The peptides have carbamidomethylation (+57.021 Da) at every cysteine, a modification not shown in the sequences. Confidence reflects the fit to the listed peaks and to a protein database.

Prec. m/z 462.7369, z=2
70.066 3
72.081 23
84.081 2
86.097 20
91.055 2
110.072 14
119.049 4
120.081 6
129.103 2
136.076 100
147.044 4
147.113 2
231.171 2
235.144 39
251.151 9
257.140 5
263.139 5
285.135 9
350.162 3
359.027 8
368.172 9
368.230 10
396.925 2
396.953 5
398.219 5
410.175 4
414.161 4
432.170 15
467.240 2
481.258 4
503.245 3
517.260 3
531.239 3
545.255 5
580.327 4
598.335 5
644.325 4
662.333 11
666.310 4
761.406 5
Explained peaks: 231.171 is y2 +LV, 368.230 is y3 +H, 662.333 is y5 +M[Oxidation]F, 761.406 is y6 +V, 263.139 is b2 +YV, 410.175 is b3 +M[Oxidation], 598.335 is y5-CH4SO, 235.144 is a2, 251.151 is internal HL, 257.140 is internal FH-CO, 285.135 is internal FH, 398.219 is internal FHL, 432.170 is internal M[Oxidation]FH, 531.239 is internal VM[Oxidation]FH, 545.255 is internal M[Oxidation]FHL, 72.081 is Imm-V, 86.097 is Imm-L/I, 110.072 is Imm-H, 120.081 is Imm-F, 136.076 is Imm-Y
Best candidate: YVM[Oxidation]FHLV - 0.70

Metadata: Sample origin: Rattus norvegicus. The sample: method: nanoLC-MS/MS, data-dependent acquisition, label-free. enzyme=trypsin.